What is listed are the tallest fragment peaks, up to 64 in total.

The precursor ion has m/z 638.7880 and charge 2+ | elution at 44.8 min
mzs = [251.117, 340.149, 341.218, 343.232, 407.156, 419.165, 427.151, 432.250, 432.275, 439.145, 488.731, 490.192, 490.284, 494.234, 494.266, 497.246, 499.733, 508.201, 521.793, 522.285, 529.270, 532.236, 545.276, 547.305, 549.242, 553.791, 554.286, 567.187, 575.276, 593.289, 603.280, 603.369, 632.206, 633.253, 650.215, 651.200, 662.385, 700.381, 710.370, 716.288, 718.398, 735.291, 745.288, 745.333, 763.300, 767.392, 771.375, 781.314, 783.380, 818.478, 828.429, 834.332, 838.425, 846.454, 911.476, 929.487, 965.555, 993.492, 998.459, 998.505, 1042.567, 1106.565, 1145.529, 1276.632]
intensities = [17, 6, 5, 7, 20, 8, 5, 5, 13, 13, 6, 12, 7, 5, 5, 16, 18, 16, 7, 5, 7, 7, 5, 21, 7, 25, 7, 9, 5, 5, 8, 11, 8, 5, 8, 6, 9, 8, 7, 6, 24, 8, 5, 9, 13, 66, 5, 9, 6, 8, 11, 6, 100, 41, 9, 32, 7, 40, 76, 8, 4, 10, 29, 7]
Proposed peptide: MFC[+57.0215]AGYDTIAK
How sure: near certain
Modifications: carbamidomethylation on C3; Molecular formula: C56H85N13O17S2; Calculated mass: 1275.5628 Da; Precursor mass error: -1.0 ppm; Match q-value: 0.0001; From protein: coagulation factor Xa (f10, A0A8C9ZBL3); Precursor neutral mass: 1275.561 Da; Residues whose order the peaks leave open: T8-K11
Annotation: 251.117 a2, 407.156 int AGYD, 432.275 y4, 439.145 b3, 499.733 y9^2, 547.305 y5, 710.370 y6, 767.392 y7, 838.425 y8, 998.459 y9, 1145.529 y10

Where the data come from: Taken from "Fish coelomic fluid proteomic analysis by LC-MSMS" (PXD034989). Digest: trypsin. Instrument for these spectra: timsTOF Pro.